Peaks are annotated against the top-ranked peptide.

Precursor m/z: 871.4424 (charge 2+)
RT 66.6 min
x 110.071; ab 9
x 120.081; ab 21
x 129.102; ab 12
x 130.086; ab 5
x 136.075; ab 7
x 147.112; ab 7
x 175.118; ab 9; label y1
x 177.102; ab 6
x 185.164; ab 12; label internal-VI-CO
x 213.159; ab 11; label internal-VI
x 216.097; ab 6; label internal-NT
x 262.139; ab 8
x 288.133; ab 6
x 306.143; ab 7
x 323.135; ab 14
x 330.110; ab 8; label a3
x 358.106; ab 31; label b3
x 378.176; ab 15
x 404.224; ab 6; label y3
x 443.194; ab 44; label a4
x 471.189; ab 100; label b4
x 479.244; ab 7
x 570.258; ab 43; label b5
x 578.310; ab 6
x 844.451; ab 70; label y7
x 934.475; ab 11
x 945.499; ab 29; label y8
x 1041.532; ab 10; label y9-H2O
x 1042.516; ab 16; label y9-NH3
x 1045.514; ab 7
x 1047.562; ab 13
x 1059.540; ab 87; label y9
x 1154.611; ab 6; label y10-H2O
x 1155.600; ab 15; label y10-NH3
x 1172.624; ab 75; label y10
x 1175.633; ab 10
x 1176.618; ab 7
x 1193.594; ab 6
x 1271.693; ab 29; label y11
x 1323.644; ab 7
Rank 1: C[Pyro-carbamidomethyl]DVIVINTPLTEQTR
Match probability: 70%
Not ruled out: anything else (confidence 30%)
Precursor neutral mass: 1740.870 Da

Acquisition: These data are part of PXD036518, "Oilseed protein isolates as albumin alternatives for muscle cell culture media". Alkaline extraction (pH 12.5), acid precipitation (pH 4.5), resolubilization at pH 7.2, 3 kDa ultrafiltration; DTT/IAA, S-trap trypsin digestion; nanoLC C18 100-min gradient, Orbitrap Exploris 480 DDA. Experimental condition: organism: Glycine max; material: soybean protein isolate; extract: alkaline extraction, acid precipitation, soluble at pH 7.2, ultrafiltration 3 kDa. Digest: trypsin. Mass spectrometer: Orbitrap Exploris 480. Fragmentation method: HCD.